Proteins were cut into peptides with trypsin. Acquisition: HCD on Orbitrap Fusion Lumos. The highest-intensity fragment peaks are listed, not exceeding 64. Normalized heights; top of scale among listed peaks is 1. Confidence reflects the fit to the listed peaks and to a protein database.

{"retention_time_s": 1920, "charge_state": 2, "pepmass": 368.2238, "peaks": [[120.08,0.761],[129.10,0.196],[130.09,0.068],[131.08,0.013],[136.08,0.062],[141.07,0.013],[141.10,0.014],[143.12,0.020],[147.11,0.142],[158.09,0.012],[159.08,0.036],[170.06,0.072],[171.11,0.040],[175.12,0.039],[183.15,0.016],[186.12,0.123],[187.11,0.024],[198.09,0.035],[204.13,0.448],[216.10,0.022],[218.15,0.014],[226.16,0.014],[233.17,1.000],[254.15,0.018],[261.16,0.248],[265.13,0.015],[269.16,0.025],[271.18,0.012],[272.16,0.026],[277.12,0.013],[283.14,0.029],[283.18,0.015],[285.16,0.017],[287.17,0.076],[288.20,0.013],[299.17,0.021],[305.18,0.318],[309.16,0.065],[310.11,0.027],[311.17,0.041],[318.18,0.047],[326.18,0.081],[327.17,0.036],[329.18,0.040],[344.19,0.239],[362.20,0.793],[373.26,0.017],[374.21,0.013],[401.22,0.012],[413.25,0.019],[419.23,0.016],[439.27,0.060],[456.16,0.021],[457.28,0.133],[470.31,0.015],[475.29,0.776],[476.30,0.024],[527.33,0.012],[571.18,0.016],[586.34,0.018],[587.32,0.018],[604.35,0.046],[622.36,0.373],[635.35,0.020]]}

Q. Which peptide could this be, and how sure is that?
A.
1. LFIGTGK (high, 99%)

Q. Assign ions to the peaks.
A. immonium F 120.08 | y1-H2O 129.10 | y1-NH3 130.09 | internal GT-CO 131.08 | internal GT-H2O 141.07 | internal IG-CO 143.12 | y1 147.11 | internal GT 159.08 | internal IG 171.11 | y2-H2O 186.12 | y2-NH3 187.11 | internal GTG-H2O 198.09 | y2 204.13 | internal GTG 216.10 | a2 233.17 | internal IGT-H2O 254.15 | b2 261.16 | internal IGT 272.16 | y3-H2O 287.17 | y3 305.18 | internal FIG 318.18 | internal IGTG 329.18 | y4-H2O 344.19 | y4 362.20 | b4-H2O 413.25 | internal FIGT 419.23 | y5-H2O 457.28 | y5 475.29 | y6-H2O 604.35 | y6 622.36

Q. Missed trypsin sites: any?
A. Missed sites: 0.